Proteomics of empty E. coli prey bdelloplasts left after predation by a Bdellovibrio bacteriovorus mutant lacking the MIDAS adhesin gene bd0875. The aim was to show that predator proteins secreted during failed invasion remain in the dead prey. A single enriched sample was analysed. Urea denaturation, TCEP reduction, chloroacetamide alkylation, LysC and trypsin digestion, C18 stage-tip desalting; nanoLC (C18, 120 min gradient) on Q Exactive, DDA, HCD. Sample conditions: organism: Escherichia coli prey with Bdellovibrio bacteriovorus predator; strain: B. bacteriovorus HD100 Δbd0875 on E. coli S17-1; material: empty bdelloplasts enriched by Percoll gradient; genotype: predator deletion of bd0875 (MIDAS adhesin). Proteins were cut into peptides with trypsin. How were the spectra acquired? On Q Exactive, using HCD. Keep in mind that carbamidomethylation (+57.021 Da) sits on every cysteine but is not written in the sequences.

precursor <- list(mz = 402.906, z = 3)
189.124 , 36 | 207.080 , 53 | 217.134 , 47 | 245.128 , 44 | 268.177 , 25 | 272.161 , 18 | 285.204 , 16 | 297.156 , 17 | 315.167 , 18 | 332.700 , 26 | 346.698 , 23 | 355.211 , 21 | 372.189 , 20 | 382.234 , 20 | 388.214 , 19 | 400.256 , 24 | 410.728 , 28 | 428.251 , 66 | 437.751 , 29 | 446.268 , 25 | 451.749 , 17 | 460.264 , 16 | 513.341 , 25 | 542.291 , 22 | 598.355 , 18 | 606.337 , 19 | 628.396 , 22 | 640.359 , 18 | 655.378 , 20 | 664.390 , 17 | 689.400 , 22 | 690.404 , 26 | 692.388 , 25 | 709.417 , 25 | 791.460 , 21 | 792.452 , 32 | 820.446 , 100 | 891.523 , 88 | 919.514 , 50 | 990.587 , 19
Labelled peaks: 189.124 -> y2, 268.177 -> b2-NH3, 285.204 -> b2, 346.698 -> b5++, 410.728 -> b6++, 451.749 -> b7-NH3++, 460.264 -> b7++, 664.390 -> a5, 692.388 -> b5, 792.452 -> a6, 820.446 -> b6, 891.523 -> a7, 919.514 -> b7
ID: KRPFYQVVVA
How sure: 0.99
Mods: none; Elemental formula: C58H91N15O13; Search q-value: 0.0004; Precursor neutral mass: 1205.696 Da; Cleavage: one end was not made by the enzyme